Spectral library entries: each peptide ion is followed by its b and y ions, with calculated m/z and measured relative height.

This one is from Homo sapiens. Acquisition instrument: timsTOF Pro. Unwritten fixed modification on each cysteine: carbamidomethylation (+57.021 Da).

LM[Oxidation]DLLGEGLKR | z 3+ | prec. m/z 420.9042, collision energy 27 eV
303.214,292 y2
330.195,438 y6^2
376.154,236 b3
386.737,612 y7^2
416.298,270 y3
473.319,690 y4
489.238,140 b4
602.322,241 b5
602.362,337 y5
659.383,999 y6
772.468,337 y7
1000.579,494 y9

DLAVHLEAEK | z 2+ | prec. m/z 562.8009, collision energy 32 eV
300.155,397 b3
399.224,999 b4
476.235,191 y4
536.283,984 b5
589.319,867 y5
649.367,852 b6
726.378,543 y6
778.409,793 b7
825.446,543 y7
896.484,147 y8
978.489,162 b9

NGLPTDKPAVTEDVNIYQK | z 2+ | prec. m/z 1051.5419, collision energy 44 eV
285.156,193 b3
438.235,999 y3
551.319,532 y4
598.283,902 b6
726.378,822 b7
764.430,403 y6
894.468,193 b9
993.536,516 b10
1008.500,741 y8
1109.547,419 y9
1223.627,451 b12
1279.653,564 y11
1376.706,177 y12
1437.722,951 b14

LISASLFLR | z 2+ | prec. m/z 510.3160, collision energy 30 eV
227.175,262 b2
288.203,290 y2
385.245,173 b4
435.271,258 y3
472.277,48 b5
548.355,173 y4
635.388,479 y5
706.425,105 y6
793.457,999 y7
906.541,93 y8

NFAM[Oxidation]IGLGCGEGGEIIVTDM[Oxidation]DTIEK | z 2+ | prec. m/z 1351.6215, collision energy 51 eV
480.191,999 b4
490.287,97 y4
593.275,524 b5
605.314,514 y5
650.297,233 b6
752.349,582 y6
763.381,107 b7
867.376,252 y7
968.424,281 y8
980.433,340 b9
1067.493,340 y9
1166.497,475 b11
1180.577,301 y10

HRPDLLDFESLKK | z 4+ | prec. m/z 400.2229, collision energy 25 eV
253.627,611 b4^2
275.208,143 y2
294.167,168 b2
310.169,109 b5^2
366.711,328 b6^2
376.221,126 y6^2
388.292,53 y3
424.225,999 b7^2
475.324,326 y4
497.759,117 b8^2
506.247,769 b4
562.280,177 b9^2
604.366,107 y5
619.331,430 b5
732.415,190 b6
847.442,292 b7
866.462,109 y7
979.546,79 y8
994.510,179 b8

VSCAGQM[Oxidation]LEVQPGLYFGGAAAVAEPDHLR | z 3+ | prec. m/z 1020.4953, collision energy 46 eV
347.138,287 b3
418.175,753 b4
419.214,565 y7^2
425.262,385 y3
468.749,614 y8^2
475.197,540 b5
504.267,614 y9^2
539.786,401 y10^2
540.289,450 y4
575.304,999 y11^2
603.255,491 b6
632.326,598 y13^2
637.342,663 y5
705.860,491 y14^2
750.291,745 b7
766.384,696 y6
787.392,557 y15^2
837.421,835 y7
843.934,598 y16^2
863.375,360 b8
872.444,532 y17^2
920.971,770 y18^2
936.490,712 y8
985.000,418 y19^2
992.418,794 b9
1007.527,720 y9
1034.534,377 y20^2
1078.564,205 y10
1091.486,377 b10
1099.055,753 y21^2
1149.601,205 y11
1155.598,197 y22^2
1206.623,213 y12
1219.545,82 b11
1229.115,540 y23^2
1263.644,360 y13
1293.145,213 y24^2
1321.655,401 y25^2
1357.174,360 y26^2
1373.619,106 b13
1410.712,90 y14
1437.189,639 y27^2
1480.705,197 y28^2
1573.776,508 y15

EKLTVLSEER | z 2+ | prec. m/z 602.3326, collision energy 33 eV
258.145,196 b2
304.162,164 y2
371.229,460 b3
433.204,210 y3
472.277,157 b4
520.236,999 y4
571.345,210 b5
633.320,739 y5
684.429,125 b6
732.389,425 y6
771.461,214 b7
833.436,649 y7
946.520,706 y8